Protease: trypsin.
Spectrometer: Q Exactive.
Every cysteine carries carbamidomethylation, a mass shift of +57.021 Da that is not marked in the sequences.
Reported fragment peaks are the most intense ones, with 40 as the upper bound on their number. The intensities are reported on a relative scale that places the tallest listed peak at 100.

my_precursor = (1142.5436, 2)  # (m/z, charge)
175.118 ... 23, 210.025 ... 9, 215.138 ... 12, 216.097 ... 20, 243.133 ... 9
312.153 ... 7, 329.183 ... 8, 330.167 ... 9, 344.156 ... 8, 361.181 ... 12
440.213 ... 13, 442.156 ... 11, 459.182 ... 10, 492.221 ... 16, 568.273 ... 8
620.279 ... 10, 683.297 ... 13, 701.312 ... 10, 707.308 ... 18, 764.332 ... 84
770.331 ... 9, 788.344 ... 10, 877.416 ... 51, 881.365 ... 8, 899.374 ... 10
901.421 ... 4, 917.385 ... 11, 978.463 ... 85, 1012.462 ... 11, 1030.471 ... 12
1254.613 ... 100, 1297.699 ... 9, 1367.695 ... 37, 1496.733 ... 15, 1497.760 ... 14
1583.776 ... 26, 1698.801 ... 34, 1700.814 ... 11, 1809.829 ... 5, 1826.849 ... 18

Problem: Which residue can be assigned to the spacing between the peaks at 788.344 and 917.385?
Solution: The two peaks differ by 129.041; this matches glutamate (E), residue mass 129.043.

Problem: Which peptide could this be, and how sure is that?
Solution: ELSQQDSEILYTLGSQMADR
Reliability: 0.99

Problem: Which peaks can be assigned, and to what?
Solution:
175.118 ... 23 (y1), 210.025 ... 9 (?), 215.138 ... 12 (a2), 216.097 ... 20 (int(SQ)), 243.133 ... 9 (b2)
312.153 ... 7 (b3-H2O), 329.183 ... 8 (int(LSQ)), 330.167 ... 9 (b3), 344.156 ... 8 (y3-NH3), 361.181 ... 12 (y3)
440.213 ... 13 (b4-H2O), 442.156 ... 11 (?), 459.182 ... 10 (int(SQQD)), 492.221 ... 16 (y4), 568.273 ... 8 (b5-H2O)
620.279 ... 10 (y5), 683.297 ... 13 (b6-H2O), 701.312 ... 10 (b6), 707.308 ... 18 (y6), 764.332 ... 84 (y7)
770.331 ... 9 (b7-H2O), 788.344 ... 10 (b7), 877.416 ... 51 (y8), 881.365 ... 8 (?), 899.374 ... 10 (b8-H2O)
901.421 ... 4 (?), 917.385 ... 11 (b8), 978.463 ... 85 (y9), 1012.462 ... 11 (b9-H2O), 1030.471 ... 12 (b9)
1254.613 ... 100 (y11), 1297.699 ... 9 (?), 1367.695 ... 37 (y12), 1496.733 ... 15 (y13), 1497.760 ... 14 (?)
1583.776 ... 26 (y14), 1698.801 ... 34 (y15), 1700.814 ... 11 (?), 1809.829 ... 5 (y16-NH3), 1826.849 ... 18 (y16)

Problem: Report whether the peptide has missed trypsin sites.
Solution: The peptide contains none.